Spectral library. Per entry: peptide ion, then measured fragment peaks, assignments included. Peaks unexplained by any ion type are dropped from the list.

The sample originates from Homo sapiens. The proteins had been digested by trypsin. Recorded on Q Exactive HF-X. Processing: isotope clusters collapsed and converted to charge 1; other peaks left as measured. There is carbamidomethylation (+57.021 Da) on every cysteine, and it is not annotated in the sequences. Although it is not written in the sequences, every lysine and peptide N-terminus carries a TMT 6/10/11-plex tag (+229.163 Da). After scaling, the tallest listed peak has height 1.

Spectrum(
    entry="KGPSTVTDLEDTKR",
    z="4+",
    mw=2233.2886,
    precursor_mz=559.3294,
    mz_values=[102.055,112.087,158.093,175.119,201.124,230.171,459.314,587.430,616.400,616.455,633.426,644.451,731.428,748.453,800.541,828.535,860.470,901.589,911.573,929.585,990.580,1000.657,1028.650,1105.610,1129.701,1206.656,1226.718,1244.728,1305.722,1357.812,1406.770],
    intensity_values=[0.041,0.038,0.036,0.272,0.030,0.456,0.037,0.084,0.042,0.042,0.625,0.071,0.059,0.234,0.061,0.047,0.028,0.134,0.049,0.302,0.704,0.115,0.130,0.035,0.099,0.084,0.050,1.000,0.043,0.072,0.028],
    annotation=["imm(E)","imm(R-NH3)","y1-NH3","y1","internal TV","tag ion","internal TK","b1","y3-NH3","a2","y3","b2","y4-NH3","y4","a4","b4","y5-NH3","a5","b5-H2O","b5","y6","a6","b6","y7","b7","y8","b8-H2O","b8","y9","b9","y10"]
)
Probability: 99%